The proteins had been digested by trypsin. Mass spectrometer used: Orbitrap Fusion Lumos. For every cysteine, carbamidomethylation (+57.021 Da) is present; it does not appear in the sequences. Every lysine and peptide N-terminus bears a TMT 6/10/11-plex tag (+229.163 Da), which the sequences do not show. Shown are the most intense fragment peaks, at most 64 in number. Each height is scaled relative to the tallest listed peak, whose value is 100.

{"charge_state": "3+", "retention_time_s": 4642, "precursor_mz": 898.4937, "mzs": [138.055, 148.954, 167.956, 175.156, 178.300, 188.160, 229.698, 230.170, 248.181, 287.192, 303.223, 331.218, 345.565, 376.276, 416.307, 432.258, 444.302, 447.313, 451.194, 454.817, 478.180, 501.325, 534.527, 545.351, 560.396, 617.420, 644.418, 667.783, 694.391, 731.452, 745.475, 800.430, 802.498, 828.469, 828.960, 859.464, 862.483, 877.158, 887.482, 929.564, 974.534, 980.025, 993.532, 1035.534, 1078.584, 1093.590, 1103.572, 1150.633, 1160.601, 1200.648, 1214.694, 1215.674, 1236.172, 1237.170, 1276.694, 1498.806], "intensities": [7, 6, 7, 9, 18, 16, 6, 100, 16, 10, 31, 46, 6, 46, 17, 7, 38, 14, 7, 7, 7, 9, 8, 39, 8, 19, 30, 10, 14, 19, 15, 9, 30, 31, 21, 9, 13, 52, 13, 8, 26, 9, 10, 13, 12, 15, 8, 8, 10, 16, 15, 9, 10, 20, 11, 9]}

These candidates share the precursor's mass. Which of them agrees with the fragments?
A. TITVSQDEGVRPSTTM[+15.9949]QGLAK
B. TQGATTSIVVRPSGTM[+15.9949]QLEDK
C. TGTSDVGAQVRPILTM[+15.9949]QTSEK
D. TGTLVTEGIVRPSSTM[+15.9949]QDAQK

TITVSQDEGVRPSTTM[+15.9949]QGLAK, candidate A. Matches among the b and y ions: 14 for A, 2 for B, 2 for C and 3 for D.

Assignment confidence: firm
Labelled peaks: {"tag ion": 230.170, "a1": 303.223, "b1": 331.218, "y1": 376.276, "a2": 416.307, "b2": 444.302, "y2": 447.313, "b3": 545.351, "y3": 560.396, "y4": 617.420, "b4": 644.418, "b5": 731.452, "y5": 745.475, "b13^2": 800.430, "prec-64^3": 877.158, "y7-64": 929.564, "b7": 974.534, "b8": 1103.572, "b9": 1160.601, "y10-64": 1214.694}